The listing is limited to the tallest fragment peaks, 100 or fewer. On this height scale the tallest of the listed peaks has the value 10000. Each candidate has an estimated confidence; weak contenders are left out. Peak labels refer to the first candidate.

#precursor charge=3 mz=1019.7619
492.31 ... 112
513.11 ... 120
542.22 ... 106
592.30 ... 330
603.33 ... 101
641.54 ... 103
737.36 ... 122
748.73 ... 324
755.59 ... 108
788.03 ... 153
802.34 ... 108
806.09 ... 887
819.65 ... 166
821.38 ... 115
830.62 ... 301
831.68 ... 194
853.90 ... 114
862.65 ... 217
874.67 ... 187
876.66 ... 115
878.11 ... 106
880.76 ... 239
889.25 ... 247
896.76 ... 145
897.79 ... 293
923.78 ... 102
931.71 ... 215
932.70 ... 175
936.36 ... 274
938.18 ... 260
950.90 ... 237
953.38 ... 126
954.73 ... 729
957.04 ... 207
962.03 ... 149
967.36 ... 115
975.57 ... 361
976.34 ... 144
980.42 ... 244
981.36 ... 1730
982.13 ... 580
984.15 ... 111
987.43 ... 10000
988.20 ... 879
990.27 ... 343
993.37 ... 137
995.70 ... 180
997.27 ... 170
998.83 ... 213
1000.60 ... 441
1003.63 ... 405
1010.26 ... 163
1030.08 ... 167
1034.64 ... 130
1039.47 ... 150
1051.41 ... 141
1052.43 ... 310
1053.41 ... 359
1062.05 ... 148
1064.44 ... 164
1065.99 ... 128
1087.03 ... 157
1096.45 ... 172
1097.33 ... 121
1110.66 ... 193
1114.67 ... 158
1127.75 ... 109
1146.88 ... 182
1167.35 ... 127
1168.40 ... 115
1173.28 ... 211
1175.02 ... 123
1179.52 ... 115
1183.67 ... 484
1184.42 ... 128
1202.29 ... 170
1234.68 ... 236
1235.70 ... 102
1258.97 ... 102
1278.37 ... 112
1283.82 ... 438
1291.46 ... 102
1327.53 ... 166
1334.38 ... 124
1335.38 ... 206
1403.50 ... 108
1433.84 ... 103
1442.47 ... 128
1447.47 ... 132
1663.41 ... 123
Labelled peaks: b8^2 = 592.30 | b12^2 = 806.09 | b5 = 830.62 | b5 13C = 831.68 | b13^2 = 862.65 | y16^2 = 938.18 | b15-H3PO4^2 = 954.73 | y8 = 981.36 | prec-H3PO4^3 = 987.43 | b16-H3PO4^2 = 990.27 | b15^2 = 1003.63 | y9 = 1052.43 | b20-H3PO4^2 = 1234.68
Peptide call: (+229.16)-C(+57.02)TLPEHESPSQDIS(+79.97)DAC(+57.02)EAESTER
Confidence in the match: fairly high
Other possibilities: none in contention
Theoretical neutral mass: 3056.2579 Da
Error: +1.9 ppm
Cleavages seen: 6 of 23
Source protein: Leucine-rich repeat flightless-interacting protein 1 (LRRFIP1, Q32MZ4)
Organism: Homo sapiens
Order not shown by the fragments: C1-E5, H6-S8, P9-D12, S14-D15, C17-R24

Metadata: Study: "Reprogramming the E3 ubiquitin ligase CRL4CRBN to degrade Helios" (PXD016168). The specimen is from Homo sapiens. Urea lysis, reduction/alkylation, methanol/chloroform precipitation, LysC/trypsin digestion, TMT 11-plex labelling, high-pH reversed-phase fractionation into 24 pooled fractions; nanoLC 190 min gradient on Orbitrap Fusion Lumos. Conditions of this sample: run type: fraction series; strain: Jurkat; material: cells; health: T-cell acute lymphoblastic leukemia cell line; time: 4 hours; tmt channels: vehicle (DMSO) x3, ALV1 1 µM, ALV2 1 µM; fraction: 1. The proteins had been digested by trypsin. Acquisition details: instrument Orbitrap Fusion Lumos, fragmentation CID. Expect fragment mass errors of up to 0.5 m/z.